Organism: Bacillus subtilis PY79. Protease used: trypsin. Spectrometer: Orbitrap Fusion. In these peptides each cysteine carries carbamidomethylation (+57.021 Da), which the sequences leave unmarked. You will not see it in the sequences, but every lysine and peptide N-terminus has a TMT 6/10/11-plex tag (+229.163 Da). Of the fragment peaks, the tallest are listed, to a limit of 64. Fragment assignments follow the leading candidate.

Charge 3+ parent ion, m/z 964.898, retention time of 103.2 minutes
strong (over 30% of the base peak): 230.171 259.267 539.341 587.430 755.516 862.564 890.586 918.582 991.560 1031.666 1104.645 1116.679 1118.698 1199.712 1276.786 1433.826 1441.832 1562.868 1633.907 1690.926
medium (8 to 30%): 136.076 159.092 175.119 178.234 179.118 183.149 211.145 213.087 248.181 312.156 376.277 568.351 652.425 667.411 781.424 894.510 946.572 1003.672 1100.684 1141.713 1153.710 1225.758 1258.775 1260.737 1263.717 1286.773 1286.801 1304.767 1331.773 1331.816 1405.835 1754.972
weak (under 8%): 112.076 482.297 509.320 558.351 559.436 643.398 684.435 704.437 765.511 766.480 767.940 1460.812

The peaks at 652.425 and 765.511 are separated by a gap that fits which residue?
The interval measures 113.086 and matches leucine or isoleucine (L/I), residue mass 113.084.

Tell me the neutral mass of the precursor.
Evaluating 3 × (m/z − 1.00728) gives 2891.672 Da.

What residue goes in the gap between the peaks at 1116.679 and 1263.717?
The gap is 147.038, which matches methionine (M) with oxidation, residue mass 147.035.

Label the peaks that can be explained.
376.277,y1 +K
539.341,y2 +Y
652.425,y3 +L
765.511,y4 +L
862.564,y5 +P
1286.801,y9
684.435,b4
946.572,b6 +VY
1116.679,b8 +LG
1263.717,b9 +M[Oxidation]
667.411,b4-NH3
766.480,b5-NH3
1199.712,b9-CH4SO
1754.972,b14-CH4SO
918.582,a6
136.076,Y immonium
230.171,cleaved tag

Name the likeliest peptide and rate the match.
* RQAVVYLGM[Oxidation]IETPDVLPLLYK (prob. 99%)

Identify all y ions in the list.
y1, y2, y3, y4, y5 and y9.

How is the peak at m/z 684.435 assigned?
It is b4 at m/z 684.435: the first 4 residues (RQAV), charge 1+.

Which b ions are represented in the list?
b4, b6, b8 and b9.